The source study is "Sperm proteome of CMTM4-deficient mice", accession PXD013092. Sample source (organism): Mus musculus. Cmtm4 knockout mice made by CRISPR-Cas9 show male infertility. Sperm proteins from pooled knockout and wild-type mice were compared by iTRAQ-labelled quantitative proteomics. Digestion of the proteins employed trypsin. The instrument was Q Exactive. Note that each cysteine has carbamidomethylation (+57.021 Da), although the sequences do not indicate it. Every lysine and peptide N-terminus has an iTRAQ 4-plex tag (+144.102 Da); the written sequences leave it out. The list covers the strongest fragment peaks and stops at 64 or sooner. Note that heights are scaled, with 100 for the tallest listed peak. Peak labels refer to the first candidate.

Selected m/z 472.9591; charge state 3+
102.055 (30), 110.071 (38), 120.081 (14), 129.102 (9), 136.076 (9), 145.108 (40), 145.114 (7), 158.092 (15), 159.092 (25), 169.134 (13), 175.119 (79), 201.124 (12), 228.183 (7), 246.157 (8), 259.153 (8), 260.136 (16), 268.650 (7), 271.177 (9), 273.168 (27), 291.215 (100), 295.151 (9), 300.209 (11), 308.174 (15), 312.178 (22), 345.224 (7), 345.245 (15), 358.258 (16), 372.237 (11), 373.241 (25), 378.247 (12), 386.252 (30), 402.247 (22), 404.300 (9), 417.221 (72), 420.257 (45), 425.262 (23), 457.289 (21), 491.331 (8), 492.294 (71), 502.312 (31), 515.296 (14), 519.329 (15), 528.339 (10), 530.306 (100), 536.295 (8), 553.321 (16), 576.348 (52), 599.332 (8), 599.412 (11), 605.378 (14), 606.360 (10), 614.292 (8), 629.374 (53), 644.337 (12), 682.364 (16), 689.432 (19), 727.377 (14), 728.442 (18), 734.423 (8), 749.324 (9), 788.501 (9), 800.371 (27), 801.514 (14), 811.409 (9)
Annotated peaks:
y1 +K	291.215
y2 +E	420.257
y3 +V	519.329
y4 +G	576.348
y5 +L	689.432
y6 +V	788.501
y9^3 +NIV	372.237
b3 +GTN	417.221
b4 +I	530.306
b5 +V	629.374
b6 +V	728.442
y2-H2O	402.247
a4	502.312
imm E	102.055
tag ion	145.108
Leading candidate: GTNIVVLGVEK
Estimated confidence: 0.98
Not ruled out: none close
Chemical formula: C58[13C]6H113N15[15N]2O18
Error: -2.6 ppm
Cleavages seen: 9 of 10
From protein: Proteasome subunit alpha type-8 (Psma8, Q9CWH6)
Position in protein: 39-49
Measured neutral mass: 1415.855 Da